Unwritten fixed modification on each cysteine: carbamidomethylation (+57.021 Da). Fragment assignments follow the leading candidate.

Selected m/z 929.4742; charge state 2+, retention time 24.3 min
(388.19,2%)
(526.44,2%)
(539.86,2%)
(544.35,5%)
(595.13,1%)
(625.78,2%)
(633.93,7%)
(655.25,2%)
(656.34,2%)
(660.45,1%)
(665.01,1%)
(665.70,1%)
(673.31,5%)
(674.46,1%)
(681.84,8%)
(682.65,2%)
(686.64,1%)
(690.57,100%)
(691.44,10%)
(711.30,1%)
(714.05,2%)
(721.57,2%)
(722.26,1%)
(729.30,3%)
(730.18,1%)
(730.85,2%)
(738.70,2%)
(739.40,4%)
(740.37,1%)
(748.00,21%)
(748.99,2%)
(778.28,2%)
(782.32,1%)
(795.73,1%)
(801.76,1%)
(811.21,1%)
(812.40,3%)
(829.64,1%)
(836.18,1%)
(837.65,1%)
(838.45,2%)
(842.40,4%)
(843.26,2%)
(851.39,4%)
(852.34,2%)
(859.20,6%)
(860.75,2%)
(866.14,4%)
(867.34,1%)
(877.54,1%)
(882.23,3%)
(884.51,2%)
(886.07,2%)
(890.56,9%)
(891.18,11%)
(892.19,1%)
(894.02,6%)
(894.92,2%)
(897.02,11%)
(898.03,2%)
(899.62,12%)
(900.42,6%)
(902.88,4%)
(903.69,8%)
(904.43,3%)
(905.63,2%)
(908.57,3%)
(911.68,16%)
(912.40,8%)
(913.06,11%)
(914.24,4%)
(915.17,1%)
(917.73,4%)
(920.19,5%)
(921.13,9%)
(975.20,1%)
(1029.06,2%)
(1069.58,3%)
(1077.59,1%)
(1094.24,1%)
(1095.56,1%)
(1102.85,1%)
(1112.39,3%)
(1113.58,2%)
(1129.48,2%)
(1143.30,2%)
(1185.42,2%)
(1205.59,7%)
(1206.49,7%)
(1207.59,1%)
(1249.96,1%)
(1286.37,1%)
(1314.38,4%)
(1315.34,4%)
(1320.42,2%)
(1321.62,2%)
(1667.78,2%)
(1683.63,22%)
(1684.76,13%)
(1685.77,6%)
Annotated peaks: {"y4": 544.35, "y5 +E": 673.31, "y8 +HYR": 1129.48, "y9++ +H": 633.93, "y10++ +I": 690.57, "y11++ +D": 748.00, "y13++ +FE": 886.07, "b6": 729.30, "b7 +H": 866.14, "b10 +YRE": 1314.38, "b13 +QIK": 1683.63, "y5-H2O": 655.25, "y8-NH3": 1112.39, "y10-H2O++ or y10-NH3++": 681.84, "y5 isotope": 674.46, "b6 isotope": 730.18, "y8-NH3 isotope": 1113.58, "b10 isotope": 1315.34, "b13 isotope": 1684.76}
Call: SFEDIHHYREQIKR (confidence 99%)
Modifications: none
Elemental formula: C82H124N26O24
Explained intensity: 44%
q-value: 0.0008
Order not shown by the fragments: F2-E3, Y8-R9, Q11-K13

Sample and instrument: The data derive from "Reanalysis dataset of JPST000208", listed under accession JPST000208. Biological source: Homo sapiens. Experimental condition: material: cultured cells; health: colorectal cancer; mixed cell lines: SW480 (non-metastatic) and SW620 (metastatic). Proteolytic enzyme: trypsin. Measurements were performed with LTQ Orbitrap Velos as the instrument. The fragment scans are low resolution (about ±0.5 m/z).